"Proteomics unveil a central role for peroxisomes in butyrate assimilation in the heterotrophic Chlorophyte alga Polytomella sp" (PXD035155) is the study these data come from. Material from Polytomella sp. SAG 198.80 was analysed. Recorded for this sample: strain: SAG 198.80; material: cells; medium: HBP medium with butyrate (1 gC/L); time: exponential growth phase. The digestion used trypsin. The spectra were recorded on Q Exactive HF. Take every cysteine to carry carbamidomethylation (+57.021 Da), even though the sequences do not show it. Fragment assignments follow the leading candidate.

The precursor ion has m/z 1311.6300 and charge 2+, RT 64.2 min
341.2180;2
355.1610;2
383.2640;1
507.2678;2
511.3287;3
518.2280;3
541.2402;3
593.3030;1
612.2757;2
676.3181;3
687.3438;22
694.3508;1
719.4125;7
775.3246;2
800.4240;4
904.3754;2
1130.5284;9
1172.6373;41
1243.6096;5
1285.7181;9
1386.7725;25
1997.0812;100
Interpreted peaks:
- 518.2280: b4
- 687.3438: y6
- 775.3246: b6
- 800.4240: y7
- 904.3754: b7
- 1130.5284: y10
- 1243.6096: y11
Peptide call: YPQEWAEFSQLISNELPAGWEK
Est. probability: 90%
PTMs: none | Calculated monoisotopic mass: 2621.2438 Da | Error: +0.6 ppm | Share of listed intensity explained: 19% | Backbone bonds with an ion: 7 of 21 | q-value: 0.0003 | Protein match: Transketolase (PPAR00522_LOCUS13317, A0A7S0V5K1) | Position in protein: 375-396 | Residues the ladder does not order: Y1-E4, W5-A6, F8-L11, S13-E15, P17-K22